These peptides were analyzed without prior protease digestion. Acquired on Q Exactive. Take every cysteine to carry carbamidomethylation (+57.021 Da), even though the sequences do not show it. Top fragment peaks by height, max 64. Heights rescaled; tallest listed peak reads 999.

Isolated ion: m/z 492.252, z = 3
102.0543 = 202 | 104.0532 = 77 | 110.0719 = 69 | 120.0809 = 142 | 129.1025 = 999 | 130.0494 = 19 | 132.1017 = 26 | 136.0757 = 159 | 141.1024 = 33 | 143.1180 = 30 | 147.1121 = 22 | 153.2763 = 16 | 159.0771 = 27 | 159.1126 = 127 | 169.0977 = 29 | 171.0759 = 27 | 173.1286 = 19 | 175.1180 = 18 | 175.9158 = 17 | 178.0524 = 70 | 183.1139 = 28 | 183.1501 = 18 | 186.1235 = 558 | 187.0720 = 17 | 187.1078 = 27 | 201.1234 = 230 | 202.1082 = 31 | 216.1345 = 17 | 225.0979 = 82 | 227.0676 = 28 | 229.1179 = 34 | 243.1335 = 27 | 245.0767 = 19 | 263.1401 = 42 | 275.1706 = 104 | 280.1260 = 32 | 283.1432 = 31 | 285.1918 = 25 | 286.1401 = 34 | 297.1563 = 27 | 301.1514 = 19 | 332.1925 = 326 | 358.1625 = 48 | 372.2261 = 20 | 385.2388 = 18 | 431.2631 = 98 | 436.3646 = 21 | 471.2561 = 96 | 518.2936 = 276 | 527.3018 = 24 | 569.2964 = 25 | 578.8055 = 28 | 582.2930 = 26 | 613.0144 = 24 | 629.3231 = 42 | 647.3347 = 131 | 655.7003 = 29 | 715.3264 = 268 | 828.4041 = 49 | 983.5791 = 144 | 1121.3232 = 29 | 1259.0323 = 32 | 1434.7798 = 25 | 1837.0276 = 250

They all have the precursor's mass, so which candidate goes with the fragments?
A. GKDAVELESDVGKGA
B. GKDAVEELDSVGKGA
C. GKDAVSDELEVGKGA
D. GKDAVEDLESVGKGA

Option D: GKDAVEDLESVGKGA.

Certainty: almost certain, 99%
Peaks accounted for:
m/z 186.1235: b2
m/z 332.1925: y4
m/z 518.2936: y6
m/z 715.3264: b7
m/z 102.0543: imm(E)
m/z 647.3347: y7
m/z 275.1706: y3
m/z 431.2631: y5
m/z 471.2561: b5
m/z 828.4041: b8
m/z 358.1625: b7^2
m/z 629.3231: y7-H2O
m/z 286.1401: internal-DAV
m/z 283.1432: b3-H2O
m/z 169.0977: b2-NH3
m/z 582.2930: b6-H2O
m/z 285.1918: internal-VGK
m/z 372.2261: internal-SVGK
m/z 301.1514: b3
m/z 216.1345: y5^2